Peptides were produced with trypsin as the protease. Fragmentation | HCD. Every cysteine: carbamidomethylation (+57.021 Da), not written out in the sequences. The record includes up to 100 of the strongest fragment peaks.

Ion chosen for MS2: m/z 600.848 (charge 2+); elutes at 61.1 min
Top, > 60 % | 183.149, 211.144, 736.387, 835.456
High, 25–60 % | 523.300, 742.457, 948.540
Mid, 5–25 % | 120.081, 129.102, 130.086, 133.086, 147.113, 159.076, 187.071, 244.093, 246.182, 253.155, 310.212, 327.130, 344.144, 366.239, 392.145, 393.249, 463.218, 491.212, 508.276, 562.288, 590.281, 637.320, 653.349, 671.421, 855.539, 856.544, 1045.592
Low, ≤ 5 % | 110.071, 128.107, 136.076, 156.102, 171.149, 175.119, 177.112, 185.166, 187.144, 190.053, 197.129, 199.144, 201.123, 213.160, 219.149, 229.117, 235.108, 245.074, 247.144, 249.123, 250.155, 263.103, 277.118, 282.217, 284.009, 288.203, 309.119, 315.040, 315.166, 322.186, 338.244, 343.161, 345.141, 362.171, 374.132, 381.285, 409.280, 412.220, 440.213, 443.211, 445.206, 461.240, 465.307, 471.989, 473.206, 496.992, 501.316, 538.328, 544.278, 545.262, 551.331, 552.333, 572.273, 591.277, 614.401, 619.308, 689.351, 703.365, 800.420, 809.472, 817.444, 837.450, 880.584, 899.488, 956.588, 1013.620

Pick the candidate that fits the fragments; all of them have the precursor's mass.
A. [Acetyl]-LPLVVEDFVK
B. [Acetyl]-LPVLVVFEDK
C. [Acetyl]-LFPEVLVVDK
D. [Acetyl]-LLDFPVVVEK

Choice A, [Acetyl]-LPLVVEDFVK.

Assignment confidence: firm
What each peak is:
- 147.113: y1
- 246.182: y2
- 393.249: y3
- 508.276: y4
- 637.320: y5
- 736.387: y6
- 835.456: y7
- 948.540: y8
- 1045.592: y9
- 523.300: y9 2+
- 156.102: b1
- 253.155: b2
- 366.239: b3
- 465.307: b4
- 129.102: y1-H2O
- 130.086: y1-NH3
- 619.308: y5-H2O
- 817.444: y7-H2O
- 128.107: a1
- 338.244: a3
- 171.149: internal VV-CO
- 183.149: internal PL-CO
- 185.166: internal LV-CO
- 199.144: internal VV
- 201.123: internal VE-CO
- 211.144: internal PL
- 213.160: internal LV
- 219.149: internal FV-CO
- 229.117: internal VE
- 235.108: internal DF-CO
- 247.144: internal FV
- 263.103: internal DF
- 310.212: internal PLV
- 344.144: internal VED
- 362.171: internal DFV
- 374.132: internal EDF-H2O
- 392.145: internal EDF
- 409.280: internal PLVV
- 443.211: internal VVED
- 491.212: internal VEDF
- 653.349: internal PLVVED
- 120.081: imm F